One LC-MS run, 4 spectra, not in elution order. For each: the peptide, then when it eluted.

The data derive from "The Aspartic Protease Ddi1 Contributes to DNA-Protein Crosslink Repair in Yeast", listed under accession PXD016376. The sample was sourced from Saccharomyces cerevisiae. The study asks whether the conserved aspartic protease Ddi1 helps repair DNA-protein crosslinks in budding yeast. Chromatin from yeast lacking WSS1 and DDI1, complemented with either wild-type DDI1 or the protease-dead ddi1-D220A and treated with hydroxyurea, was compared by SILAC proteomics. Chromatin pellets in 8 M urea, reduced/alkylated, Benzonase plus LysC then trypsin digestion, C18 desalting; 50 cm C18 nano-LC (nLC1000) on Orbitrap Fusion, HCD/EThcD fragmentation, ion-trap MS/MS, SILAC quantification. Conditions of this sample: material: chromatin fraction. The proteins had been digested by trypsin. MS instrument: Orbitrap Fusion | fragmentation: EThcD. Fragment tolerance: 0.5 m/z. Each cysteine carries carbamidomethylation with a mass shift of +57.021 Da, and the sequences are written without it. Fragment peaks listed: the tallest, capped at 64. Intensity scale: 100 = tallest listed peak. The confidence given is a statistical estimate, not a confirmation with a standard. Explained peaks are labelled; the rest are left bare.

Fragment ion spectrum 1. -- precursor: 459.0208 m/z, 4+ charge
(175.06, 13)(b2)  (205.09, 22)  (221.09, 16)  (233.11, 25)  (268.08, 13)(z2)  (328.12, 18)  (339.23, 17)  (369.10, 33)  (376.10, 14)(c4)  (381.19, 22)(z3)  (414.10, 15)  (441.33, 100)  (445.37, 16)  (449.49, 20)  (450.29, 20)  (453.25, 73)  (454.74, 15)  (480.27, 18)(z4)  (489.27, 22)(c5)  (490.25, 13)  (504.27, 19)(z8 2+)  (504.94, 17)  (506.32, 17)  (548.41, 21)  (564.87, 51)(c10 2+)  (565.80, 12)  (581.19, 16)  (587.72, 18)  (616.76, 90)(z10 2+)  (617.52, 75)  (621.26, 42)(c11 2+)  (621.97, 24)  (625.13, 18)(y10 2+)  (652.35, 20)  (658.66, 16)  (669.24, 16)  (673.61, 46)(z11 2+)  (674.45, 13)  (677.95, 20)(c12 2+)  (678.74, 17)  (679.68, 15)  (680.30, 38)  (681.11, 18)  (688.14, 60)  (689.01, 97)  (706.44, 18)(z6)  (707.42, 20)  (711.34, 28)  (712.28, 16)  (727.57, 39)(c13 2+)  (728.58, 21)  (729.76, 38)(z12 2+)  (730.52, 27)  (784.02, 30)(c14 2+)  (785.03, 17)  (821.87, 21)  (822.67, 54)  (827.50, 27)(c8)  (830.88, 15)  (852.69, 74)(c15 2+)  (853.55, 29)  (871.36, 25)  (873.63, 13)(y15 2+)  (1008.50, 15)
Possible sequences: {"SSSPIIKPDWIIVIHK": "99%"}
RT: 51.5 min

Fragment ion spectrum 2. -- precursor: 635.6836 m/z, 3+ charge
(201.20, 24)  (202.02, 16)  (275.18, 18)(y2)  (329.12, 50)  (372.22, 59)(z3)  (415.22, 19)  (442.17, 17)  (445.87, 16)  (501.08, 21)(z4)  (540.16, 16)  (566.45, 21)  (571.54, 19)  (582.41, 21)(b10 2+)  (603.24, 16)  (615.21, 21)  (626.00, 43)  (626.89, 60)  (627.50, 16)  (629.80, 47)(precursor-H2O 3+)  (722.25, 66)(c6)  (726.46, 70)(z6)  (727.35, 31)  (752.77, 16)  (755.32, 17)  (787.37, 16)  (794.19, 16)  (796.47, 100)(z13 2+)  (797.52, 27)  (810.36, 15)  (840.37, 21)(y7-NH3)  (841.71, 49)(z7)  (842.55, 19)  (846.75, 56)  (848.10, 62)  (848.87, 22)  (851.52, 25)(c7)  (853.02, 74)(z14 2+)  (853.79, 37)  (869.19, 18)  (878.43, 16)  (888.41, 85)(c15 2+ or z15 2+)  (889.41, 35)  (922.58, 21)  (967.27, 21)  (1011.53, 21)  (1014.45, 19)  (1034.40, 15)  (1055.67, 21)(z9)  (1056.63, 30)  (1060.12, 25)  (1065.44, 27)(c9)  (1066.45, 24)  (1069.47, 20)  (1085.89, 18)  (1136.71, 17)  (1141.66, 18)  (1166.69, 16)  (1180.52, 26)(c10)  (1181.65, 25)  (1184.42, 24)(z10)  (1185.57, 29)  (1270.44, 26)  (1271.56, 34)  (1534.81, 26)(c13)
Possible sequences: {"IALFFLEVDDKPELQK": "99%"}
RT: 63.1 min

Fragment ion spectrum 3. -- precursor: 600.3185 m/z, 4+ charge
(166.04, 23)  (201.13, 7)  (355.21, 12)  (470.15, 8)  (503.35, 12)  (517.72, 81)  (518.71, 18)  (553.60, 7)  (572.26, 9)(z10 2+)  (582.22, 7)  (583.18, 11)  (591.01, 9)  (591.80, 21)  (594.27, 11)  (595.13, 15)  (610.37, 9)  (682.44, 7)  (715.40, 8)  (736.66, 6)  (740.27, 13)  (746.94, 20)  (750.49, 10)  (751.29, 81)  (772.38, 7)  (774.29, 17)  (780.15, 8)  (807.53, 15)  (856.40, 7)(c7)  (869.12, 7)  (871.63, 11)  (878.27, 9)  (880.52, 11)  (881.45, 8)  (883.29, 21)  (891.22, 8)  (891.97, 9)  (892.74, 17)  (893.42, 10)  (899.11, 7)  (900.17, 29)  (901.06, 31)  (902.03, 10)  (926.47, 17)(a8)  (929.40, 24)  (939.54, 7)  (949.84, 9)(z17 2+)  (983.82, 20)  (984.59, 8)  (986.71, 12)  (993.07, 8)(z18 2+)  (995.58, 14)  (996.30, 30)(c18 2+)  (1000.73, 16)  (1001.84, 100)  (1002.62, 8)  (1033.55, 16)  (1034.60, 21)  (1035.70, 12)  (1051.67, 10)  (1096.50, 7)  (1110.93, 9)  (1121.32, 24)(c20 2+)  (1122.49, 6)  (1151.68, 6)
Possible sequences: {"YYASQIIDAVDSLHNIGIIHR": "90%"}
RT: 63.4 min

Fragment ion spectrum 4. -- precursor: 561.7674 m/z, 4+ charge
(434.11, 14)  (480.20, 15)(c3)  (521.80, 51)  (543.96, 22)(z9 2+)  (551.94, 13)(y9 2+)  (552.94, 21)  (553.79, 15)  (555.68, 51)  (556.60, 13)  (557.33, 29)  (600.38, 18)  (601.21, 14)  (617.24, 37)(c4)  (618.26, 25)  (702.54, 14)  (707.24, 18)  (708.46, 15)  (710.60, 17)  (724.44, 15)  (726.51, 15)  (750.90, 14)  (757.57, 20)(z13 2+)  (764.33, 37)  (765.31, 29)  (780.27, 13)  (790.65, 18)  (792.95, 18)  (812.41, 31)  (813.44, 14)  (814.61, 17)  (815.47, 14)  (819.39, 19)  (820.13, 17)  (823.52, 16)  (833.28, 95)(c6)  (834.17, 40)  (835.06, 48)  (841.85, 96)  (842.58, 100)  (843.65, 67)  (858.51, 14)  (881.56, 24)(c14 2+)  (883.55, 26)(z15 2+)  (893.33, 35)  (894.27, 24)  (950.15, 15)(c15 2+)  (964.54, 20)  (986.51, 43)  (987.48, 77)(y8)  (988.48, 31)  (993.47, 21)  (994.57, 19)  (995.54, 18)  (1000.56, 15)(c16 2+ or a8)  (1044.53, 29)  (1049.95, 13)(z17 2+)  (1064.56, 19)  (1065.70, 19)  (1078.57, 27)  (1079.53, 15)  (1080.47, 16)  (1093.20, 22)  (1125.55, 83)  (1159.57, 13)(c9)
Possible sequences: {"EWFHDTLVNDPNIYHTSR": "98%"}
RT: 47.3 min